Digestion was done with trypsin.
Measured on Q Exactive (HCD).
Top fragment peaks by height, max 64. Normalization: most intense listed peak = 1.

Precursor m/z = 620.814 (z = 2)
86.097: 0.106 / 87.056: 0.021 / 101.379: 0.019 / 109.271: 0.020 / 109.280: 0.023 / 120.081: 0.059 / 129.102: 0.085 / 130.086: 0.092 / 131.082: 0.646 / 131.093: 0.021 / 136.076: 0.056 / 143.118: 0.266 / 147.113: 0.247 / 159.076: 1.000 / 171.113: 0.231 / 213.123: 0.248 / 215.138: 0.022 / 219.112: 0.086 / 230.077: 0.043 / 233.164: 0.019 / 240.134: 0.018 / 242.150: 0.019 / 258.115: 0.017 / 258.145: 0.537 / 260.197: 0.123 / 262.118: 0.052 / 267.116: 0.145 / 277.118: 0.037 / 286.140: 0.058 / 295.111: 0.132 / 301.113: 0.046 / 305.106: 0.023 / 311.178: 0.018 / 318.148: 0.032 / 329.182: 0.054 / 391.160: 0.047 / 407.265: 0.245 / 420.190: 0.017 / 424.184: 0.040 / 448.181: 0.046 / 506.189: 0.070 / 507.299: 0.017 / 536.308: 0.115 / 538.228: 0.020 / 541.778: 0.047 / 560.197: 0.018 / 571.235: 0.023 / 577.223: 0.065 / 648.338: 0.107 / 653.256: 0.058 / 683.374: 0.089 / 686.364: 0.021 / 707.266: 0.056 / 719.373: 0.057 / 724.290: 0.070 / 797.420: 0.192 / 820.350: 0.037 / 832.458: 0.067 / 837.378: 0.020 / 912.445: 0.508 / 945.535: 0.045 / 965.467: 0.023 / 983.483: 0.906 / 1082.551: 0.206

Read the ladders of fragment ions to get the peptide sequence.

The 2+ precursor ion, m/z 620.814, has neutral mass 1239.613 Da.

y ladder from the C-terminus, baseline water + proton = 19.018:
y1 147.113: +128.095 = K
y2 260.197: +113.084 = L/I
y3 407.265: +147.068 = F
y4 536.308: +129.043 = E
y5 683.374: +147.066 = F
y6 797.420: +114.046 = N
y7 912.445: +115.025 = D
y8 983.483: +71.038 = A
y9 1082.551: +99.068 = V
From: last y ion; to: whole peptide (MH+); difference: 158.07 = possibly A + S, or G + T (order not shown)

b ions in order from the N-terminus, measured from a proton (1.007):
b2 159.076: +158.069 = possibly A + S, or G + T (order not shown)
b3 258.145: +99.069 = V
b4 329.182: +71.037 = A

Reading, N- to C-terminus: (158.069 Da)VADNFEFLK (unresolved stretches are given as masses). Each L may be isoleucine.

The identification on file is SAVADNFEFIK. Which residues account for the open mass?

Gap 158.069 -> SA (158.069)
The peptide's calculated mass is 1239.614 Da.

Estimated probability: 99%
Annotation:
- 159.076: b2+
- 983.483: y8+
- 131.082: a2+
- 258.145: b3+
- 912.445: y7+
- 143.118: internal-AV-CO
- 147.113: y1+
- 407.265: y3+
- 171.113: internal-AV
- 1082.551: y9+
- 797.420: y6+
- 260.197: y2+
- 536.308: y4+
- 86.097: imm. L/I
- 130.086: y1-NH3+
- 683.374: y5+
- 129.102: y1-H2O+
- 506.189: internal-DNFE
- 120.081: imm. F
- 286.140: internal-VAD
- 329.182: b4+
- 262.118: internal-NF
- 541.778: y9++
- 391.160: internal-NFE
- 301.113: internal-ADN
- 448.181: internal-ADNF
- 230.077: internal-DN
- 424.184: internal-FEF
- 277.118: internal-FE
- 965.467: y8-H2O+
- 87.056: imm. N
- 538.228: internal-NFEF
- 242.150: internal-AVA
- 240.134: b3-H2O+